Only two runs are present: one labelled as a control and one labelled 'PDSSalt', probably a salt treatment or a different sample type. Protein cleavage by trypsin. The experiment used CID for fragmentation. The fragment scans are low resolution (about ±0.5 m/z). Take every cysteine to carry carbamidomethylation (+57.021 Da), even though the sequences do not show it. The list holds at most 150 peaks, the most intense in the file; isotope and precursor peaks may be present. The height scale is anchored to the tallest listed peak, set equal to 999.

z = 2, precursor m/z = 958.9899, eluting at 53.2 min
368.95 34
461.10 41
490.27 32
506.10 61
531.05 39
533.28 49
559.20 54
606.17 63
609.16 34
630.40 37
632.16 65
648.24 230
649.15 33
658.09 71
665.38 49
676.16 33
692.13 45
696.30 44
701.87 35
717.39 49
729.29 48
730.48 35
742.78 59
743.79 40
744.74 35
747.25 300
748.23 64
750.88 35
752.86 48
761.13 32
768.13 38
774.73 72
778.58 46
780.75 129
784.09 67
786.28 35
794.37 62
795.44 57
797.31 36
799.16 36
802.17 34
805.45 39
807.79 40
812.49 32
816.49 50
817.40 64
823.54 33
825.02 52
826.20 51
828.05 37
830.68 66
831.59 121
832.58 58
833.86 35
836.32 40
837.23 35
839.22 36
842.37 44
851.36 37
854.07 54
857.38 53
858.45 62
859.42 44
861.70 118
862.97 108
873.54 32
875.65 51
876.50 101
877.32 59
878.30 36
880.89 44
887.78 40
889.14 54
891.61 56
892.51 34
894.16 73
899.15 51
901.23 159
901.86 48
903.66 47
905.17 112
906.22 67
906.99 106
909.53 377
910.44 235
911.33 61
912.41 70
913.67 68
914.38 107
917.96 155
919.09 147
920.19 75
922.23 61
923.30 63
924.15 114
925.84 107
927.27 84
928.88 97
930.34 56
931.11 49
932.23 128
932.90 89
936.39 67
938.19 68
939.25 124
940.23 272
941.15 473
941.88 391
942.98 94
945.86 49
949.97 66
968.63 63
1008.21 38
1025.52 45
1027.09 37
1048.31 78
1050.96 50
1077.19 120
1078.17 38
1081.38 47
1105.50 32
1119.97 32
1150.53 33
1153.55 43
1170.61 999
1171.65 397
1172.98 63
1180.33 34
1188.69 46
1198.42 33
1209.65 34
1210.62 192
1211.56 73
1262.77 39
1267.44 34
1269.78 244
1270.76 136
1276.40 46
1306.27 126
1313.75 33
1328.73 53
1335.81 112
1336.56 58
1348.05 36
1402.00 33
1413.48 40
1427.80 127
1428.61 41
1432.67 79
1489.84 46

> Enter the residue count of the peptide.
Peptide length = 19 residues.

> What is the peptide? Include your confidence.
AAVDAGYVPNELQVGQTGK
Posterior probability: 0.99
Runners-up: n/a

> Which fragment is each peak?
490.27 (y5); 717.39 (y7); 1170.61 (y11); 1269.78 (y12); 1432.67 (y13); 1489.84 (y14); 648.24 (b7); 747.25 (b8); 1328.73 (b13); 1427.80 (b14); 729.29 (b8-H2O); 649.15 (b7 13C); 748.23 (b8 13C); 1171.65 (y11 13C); 1270.76 (y12 13C); 1428.61 (b14 13C)

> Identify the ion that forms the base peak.
mz=1170.61; ion=y11; description=the last 11 residues (PNELQVGQTGK), charge 1+

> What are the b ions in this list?
b7, b8, b13 and b14.

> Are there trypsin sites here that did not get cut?
The peptide contains none.